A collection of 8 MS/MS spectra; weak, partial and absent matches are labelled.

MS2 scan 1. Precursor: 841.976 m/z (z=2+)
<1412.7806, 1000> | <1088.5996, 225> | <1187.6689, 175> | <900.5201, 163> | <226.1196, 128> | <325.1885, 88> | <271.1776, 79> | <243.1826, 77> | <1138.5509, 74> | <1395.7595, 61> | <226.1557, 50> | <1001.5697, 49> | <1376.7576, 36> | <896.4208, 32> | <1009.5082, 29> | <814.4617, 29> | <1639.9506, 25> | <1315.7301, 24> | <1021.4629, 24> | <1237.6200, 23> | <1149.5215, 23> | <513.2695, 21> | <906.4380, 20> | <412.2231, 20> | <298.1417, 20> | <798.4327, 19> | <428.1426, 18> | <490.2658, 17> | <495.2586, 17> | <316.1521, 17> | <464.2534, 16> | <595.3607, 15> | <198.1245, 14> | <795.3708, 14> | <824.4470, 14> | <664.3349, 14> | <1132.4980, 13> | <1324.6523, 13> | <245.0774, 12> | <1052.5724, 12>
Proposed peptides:
1. K(carb)VPQVSTPTLVEVSR, good, 85%
Explained intensity: 81%; Backbone bonds with an ion: 7 of 14
Annotation:
<1412.7806, 1000> [y13] | <1088.5996, 225> [y10] | <1187.6689, 175> [y11] | <900.5201, 163> [y8] | <226.1196, 128> [int. PQ] | <325.1885, 88> [int. VPQ] | <271.1776, 79> [b2] | <243.1826, 77> [a2] | <1138.5509, 74> [?] | <1395.7595, 61> [y13-NH3] | <226.1557, 50> [?] | <1001.5697, 49> [y9] | <1376.7576, 36> [?] | <896.4208, 32> [?] | <1009.5082, 29> [?] | <814.4617, 29> [?] | <1639.9506, 25> [?] | <1315.7301, 24> [y12] | <1021.4629, 24> [?] | <1237.6200, 23> [?] | <1149.5215, 23> [?] | <513.2695, 21> [int. PQVST] | <906.4380, 20> [?] | <412.2231, 20> [int. PQVS] | <298.1417, 20> [int. EVS-H2O] | <798.4327, 19> [?] | <428.1426, 18> [?] | <490.2658, 17> [y4] | <495.2586, 17> [?] | <316.1521, 17> [int. EVS] | <464.2534, 16> [?] | <595.3607, 15> [b5] | <198.1245, 14> [int. PQ-CO] | <795.3708, 14> [?] | <824.4470, 14> [?] | <664.3349, 14> [?] | <1132.4980, 13> [?] | <1324.6523, 13> [?] | <245.0774, 12> [?] | <1052.5724, 12> [?]

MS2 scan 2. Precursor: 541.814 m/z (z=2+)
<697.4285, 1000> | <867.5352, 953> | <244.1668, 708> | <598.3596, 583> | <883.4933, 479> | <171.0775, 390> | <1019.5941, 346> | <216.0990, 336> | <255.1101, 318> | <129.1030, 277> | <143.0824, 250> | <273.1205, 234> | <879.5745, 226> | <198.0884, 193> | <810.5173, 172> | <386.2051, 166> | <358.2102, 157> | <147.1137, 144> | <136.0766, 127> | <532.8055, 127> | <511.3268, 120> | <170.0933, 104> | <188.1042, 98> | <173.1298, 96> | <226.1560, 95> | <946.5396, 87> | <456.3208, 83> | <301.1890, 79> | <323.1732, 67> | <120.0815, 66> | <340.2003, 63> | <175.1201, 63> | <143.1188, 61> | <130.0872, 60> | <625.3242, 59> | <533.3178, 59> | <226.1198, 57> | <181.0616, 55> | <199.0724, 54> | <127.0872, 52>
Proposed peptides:
1. (cam)-GTGIVSAPVPK, fair, 65%
Annotation:
<697.4285, 1000> [y7] | <867.5352, 953> [y9] | <244.1668, 708> [y2] | <598.3596, 583> [y6] | <883.4933, 479> [?] | <171.0775, 390> [?] | <1019.5941, 346> [?] | <216.0990, 336> [b2] | <255.1101, 318> [b3-H2O] | <129.1030, 277> [y1-H2O] | <143.0824, 250> [?] | <273.1205, 234> [b3] | <879.5745, 226> [?] | <198.0884, 193> [b2-H2O] | <810.5173, 172> [y8] | <386.2051, 166> [b4] | <358.2102, 157> [a4] | <147.1137, 144> [y1] | <136.0766, 127> [?] | <532.8055, 127> [?] | <511.3268, 120> [y5] | <170.0933, 104> [?] | <188.1042, 98> [a2] | <173.1298, 96> [?] | <226.1560, 95> [y2-H2O] | <946.5396, 87> [?] | <456.3208, 83> [?] | <301.1890, 79> [?] | <323.1732, 67> [?] | <120.0815, 66> [?] | <340.2003, 63> [?] | <175.1201, 63> [?] | <143.1188, 61> [?] | <130.0872, 60> [y1-NH3] | <625.3242, 59> [?] | <533.3178, 59> [?] | <226.1198, 57> [?] | <181.0616, 55> [?] | <199.0724, 54> [?] | <127.0872, 52> [?]

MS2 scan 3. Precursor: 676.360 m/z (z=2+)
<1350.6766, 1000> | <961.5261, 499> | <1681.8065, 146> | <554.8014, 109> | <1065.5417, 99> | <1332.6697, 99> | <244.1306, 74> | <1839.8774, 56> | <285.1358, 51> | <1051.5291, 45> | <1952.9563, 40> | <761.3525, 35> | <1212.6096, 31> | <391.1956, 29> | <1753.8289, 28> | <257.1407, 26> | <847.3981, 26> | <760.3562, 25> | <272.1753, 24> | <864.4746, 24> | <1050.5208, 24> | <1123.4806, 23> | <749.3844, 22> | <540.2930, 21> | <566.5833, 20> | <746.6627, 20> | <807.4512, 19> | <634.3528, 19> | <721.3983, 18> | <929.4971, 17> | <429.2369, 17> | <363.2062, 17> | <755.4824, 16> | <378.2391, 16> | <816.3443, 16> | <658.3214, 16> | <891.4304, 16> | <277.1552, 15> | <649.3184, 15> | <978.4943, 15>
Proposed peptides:
1. SGVFPGPGLGPNPR, good, 90%
Explained intensity: 29%; Backbone bonds with an ion: 6 of 13; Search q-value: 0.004
Annotation:
<1350.6766, 1000> [?] | <961.5261, 499> [y10] | <1681.8065, 146> [?] | <554.8014, 109> [y11 2+] | <1065.5417, 99> [?] | <1332.6697, 99> [?] | <244.1306, 74> [b3] | <1839.8774, 56> [?] | <285.1358, 51> [?] | <1051.5291, 45> [?] | <1952.9563, 40> [?] | <761.3525, 35> [?] | <1212.6096, 31> [?] | <391.1956, 29> [b4] | <1753.8289, 28> [?] | <257.1407, 26> [?] | <847.3981, 26> [?] | <760.3562, 25> [?] | <272.1753, 24> [y2] | <864.4746, 24> [y9] | <1050.5208, 24> [?] | <1123.4806, 23> [?] | <749.3844, 22> [?] | <540.2930, 21> [y5] | <566.5833, 20> [?] | <746.6627, 20> [?] | <807.4512, 19> [y8] | <634.3528, 19> [?] | <721.3983, 18> [?] | <929.4971, 17> [?] | <429.2369, 17> [?] | <363.2062, 17> [a4] | <755.4824, 16> [?] | <378.2391, 16> [?] | <816.3443, 16> [?] | <658.3214, 16> [?] | <891.4304, 16> [?] | <277.1552, 15> [?] | <649.3184, 15> [?] | <978.4943, 15> [?]

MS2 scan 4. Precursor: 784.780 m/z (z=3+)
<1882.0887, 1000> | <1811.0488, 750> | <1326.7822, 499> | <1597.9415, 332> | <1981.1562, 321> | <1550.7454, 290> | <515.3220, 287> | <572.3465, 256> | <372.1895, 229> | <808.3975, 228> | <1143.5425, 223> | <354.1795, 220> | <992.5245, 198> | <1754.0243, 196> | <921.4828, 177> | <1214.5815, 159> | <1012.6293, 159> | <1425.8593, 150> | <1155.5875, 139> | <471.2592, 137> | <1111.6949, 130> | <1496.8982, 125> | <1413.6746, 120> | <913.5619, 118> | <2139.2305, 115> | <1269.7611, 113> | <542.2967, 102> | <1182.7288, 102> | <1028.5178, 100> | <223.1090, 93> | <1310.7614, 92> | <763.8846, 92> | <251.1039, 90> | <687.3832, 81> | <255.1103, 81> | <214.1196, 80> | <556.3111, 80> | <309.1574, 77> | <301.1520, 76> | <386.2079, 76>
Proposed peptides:
1. GGVSAVAGGVTAVGSAVVNK(cam)VPLTGK, fair, 65%
Annotation:
<1882.0887, 1000> [y20] | <1811.0488, 750> [y19] | <1326.7822, 499> [y13] | <1597.9415, 332> [y16] | <1981.1562, 321> [y21] | <1550.7454, 290> [?] | <515.3220, 287> [y5] | <572.3465, 256> [?] | <372.1895, 229> [b5] | <808.3975, 228> [?] | <1143.5425, 223> [?] | <354.1795, 220> [b5-H2O] | <992.5245, 198> [?] | <1754.0243, 196> [y18] | <921.4828, 177> [?] | <1214.5815, 159> [?] | <1012.6293, 159> [y9] | <1425.8593, 150> [y14] | <1155.5875, 139> [?] | <471.2592, 137> [b6] | <1111.6949, 130> [y10] | <1496.8982, 125> [y15] | <1413.6746, 120> [?] | <913.5619, 118> [y8] | <2139.2305, 115> [y23] | <1269.7611, 113> [y12] | <542.2967, 102> [b7] | <1182.7288, 102> [y11] | <1028.5178, 100> [?] | <223.1090, 93> [?] | <1310.7614, 92> [?] | <763.8846, 92> [?] | <251.1039, 90> [?] | <687.3832, 81> [?] | <255.1103, 81> [?] | <214.1196, 80> [b3] | <556.3111, 80> [?] | <309.1574, 77> [?] | <301.1520, 76> [b4] | <386.2079, 76> [?]

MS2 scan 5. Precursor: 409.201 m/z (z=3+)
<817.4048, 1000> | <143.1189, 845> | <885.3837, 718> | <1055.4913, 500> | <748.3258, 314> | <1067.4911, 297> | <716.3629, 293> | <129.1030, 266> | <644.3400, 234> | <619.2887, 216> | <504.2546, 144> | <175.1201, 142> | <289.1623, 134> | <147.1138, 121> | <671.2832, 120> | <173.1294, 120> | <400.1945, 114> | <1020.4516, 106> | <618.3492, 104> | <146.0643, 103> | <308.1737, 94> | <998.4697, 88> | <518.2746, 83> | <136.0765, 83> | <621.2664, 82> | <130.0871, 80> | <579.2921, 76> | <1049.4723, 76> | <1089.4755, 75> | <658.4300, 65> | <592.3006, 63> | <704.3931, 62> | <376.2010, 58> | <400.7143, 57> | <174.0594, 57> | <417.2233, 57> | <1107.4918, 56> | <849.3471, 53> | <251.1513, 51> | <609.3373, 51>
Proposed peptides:
1. (cam)-LGIHEDSQNR, good, 85%
Explained intensity: 47%; Backbone bonds with an ion: 9 of 9; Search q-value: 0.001
Annotation:
<817.4048, 1000> [?] | <143.1189, 845> [a1] | <885.3837, 718> [y7] | <1055.4913, 500> [y9] | <748.3258, 314> [y6] | <1067.4911, 297> [?] | <716.3629, 293> [?] | <129.1030, 266> [?] | <644.3400, 234> [?] | <619.2887, 216> [y5] | <504.2546, 144> [y4] | <175.1201, 142> [y1] | <289.1623, 134> [y2] | <147.1138, 121> [?] | <671.2832, 120> [?] | <173.1294, 120> [?] | <400.1945, 114> [y3-NH3] | <1020.4516, 106> [?] | <618.3492, 104> [?] | <146.0643, 103> [?] | <308.1737, 94> [int. GIH] | <998.4697, 88> [y8] | <518.2746, 83> [?] | <136.0765, 83> [?] | <621.2664, 82> [?] | <130.0871, 80> [?] | <579.2921, 76> [?] | <1049.4723, 76> [?] | <1089.4755, 75> [?] | <658.4300, 65> [?] | <592.3006, 63> [?] | <704.3931, 62> [?] | <376.2010, 58> [?] | <400.7143, 57> [?] | <174.0594, 57> [?] | <417.2233, 57> [y3] | <1107.4918, 56> [?] | <849.3471, 53> [?] | <251.1513, 51> [int. IH] | <609.3373, 51> [?]

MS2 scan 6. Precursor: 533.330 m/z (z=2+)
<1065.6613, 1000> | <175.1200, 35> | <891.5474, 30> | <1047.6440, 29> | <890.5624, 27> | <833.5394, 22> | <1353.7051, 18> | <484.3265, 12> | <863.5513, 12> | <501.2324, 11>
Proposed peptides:
1. ASGPIRPIVR, tentative, 60%
Annotation:
<1065.6613, 1000> [?] | <175.1200, 35> [y1] | <891.5474, 30> [b9] | <1047.6440, 29> [?] | <890.5624, 27> [y8-NH3] | <833.5394, 22> [y7-NH3] | <1353.7051, 18> [?] | <484.3265, 12> [y4] | <863.5513, 12> [a9] | <501.2324, 11> [?]

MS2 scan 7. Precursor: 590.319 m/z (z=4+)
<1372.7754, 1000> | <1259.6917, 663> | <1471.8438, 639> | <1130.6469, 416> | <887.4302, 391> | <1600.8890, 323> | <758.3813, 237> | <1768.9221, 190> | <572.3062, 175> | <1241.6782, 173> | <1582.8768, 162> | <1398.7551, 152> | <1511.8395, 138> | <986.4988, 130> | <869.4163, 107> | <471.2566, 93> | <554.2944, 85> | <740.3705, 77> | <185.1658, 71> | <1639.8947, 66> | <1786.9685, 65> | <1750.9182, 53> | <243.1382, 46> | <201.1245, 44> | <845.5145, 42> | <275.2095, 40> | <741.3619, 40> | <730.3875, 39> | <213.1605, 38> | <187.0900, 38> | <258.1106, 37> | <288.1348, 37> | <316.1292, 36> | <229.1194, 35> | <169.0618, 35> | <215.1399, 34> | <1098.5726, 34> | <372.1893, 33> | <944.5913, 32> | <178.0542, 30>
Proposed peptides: no peptide assigned

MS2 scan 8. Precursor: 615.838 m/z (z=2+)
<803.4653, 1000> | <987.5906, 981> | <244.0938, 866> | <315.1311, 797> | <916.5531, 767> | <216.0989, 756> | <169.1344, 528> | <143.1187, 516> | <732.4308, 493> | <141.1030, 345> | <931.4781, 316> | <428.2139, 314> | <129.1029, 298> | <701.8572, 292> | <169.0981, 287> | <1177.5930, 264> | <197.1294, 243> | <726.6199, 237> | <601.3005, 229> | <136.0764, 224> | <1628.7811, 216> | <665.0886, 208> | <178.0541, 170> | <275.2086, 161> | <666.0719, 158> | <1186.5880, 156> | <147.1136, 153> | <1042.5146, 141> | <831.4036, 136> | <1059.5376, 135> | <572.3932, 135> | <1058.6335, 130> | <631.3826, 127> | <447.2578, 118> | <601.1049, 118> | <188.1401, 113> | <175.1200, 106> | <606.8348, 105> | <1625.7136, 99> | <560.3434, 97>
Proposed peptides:
1. (cam)-DAALATALGDKK, fair, 75%
2. D(cam)AALATALGDKK, speculative, 15%
Too few site-determining ions to place the modification firmly.
Annotation (best match):
<803.4653, 1000> [y8] | <987.5906, 981> [y10] | <244.0938, 866> [b2] | <315.1311, 797> [b3] | <916.5531, 767> [y9] | <216.0989, 756> [a2] | <169.1344, 528> [?] | <143.1187, 516> [?] | <732.4308, 493> [y7] | <141.1030, 345> [?] | <931.4781, 316> [?] | <428.2139, 314> [b4] | <129.1029, 298> [y1-H2O] | <701.8572, 292> [?] | <169.0981, 287> [?] | <1177.5930, 264> [?] | <197.1294, 243> [?] | <726.6199, 237> [?] | <601.3005, 229> [?] | <136.0764, 224> [?] | <1628.7811, 216> [?] | <665.0886, 208> [?] | <178.0541, 170> [?] | <275.2086, 161> [y2] | <666.0719, 158> [?] | <1186.5880, 156> [?] | <147.1136, 153> [y1] | <1042.5146, 141> [?] | <831.4036, 136> [?] | <1059.5376, 135> [?] | <572.3932, 135> [?] | <1058.6335, 130> [y11] | <631.3826, 127> [y6] | <447.2578, 118> [y4] | <601.1049, 118> [?] | <188.1401, 113> [?] | <175.1200, 106> [?] | <606.8348, 105> [prec-H2O 2+] | <1625.7136, 99> [?] | <560.3434, 97> [y5]

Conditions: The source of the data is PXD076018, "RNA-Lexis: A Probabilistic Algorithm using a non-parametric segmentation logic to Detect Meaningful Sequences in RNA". The sample was obtained from Homo sapiens. Protease used: trypsin. Run on Orbitrap Exploris 480. Note that fragments of known charge are reported as if singly charged.